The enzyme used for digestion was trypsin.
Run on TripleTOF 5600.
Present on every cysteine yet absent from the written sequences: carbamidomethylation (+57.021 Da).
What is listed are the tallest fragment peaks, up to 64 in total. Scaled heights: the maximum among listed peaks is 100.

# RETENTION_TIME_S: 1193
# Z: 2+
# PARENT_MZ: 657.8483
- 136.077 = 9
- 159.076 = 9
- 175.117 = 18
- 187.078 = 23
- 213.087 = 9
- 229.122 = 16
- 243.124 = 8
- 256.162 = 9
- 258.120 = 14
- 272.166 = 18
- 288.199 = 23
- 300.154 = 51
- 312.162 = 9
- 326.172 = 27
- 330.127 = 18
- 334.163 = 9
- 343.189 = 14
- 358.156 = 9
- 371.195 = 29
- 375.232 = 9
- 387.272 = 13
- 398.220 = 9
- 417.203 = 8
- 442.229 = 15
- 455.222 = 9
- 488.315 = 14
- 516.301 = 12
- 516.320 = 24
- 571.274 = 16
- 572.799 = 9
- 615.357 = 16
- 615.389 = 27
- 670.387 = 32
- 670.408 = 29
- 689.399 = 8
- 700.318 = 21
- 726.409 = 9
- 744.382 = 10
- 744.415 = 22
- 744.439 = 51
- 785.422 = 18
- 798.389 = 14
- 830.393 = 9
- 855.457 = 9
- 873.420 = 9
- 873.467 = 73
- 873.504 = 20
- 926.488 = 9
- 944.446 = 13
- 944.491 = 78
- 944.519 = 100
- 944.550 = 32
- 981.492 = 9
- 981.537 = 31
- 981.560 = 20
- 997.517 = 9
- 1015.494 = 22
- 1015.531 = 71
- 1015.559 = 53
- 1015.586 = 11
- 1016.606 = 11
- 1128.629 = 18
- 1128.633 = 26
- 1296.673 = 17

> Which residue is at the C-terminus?
Arginine (R)

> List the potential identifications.
GELAAEEVEVLR (confident, 99%)

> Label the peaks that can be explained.
175.117 [y1] | 288.199 [y2] | 387.272 [y3] | 516.320 [y4] | 615.389 [y5] | 744.415 [y6] | 873.467 [y7] | 944.491 [y8] | 1015.531 [y9] | 1128.629 [y10] | 300.154 [b3] | 371.195 [b4] | 442.229 [b5] | 571.274 [b6] | 700.318 [b7] | 726.409 [y6-18] | 855.457 [y7-18] | 926.488 [y8-18] | 997.517 [y9-18] | 159.076 [a2] | 272.166 [a3] | 330.127 [AEE internal]

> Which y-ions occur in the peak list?
y1, y2, y3, y4, y5, y6, y7, y8, y9 and y10.

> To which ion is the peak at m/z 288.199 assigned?
m/z 288.199 is identified as y2, representing the last 2 residues (LR), charge 1+.

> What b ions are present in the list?
b3, b4, b5, b6 and b7.

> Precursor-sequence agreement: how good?
Calculated m/z 657.8486 implies an error of -0.5 ppm.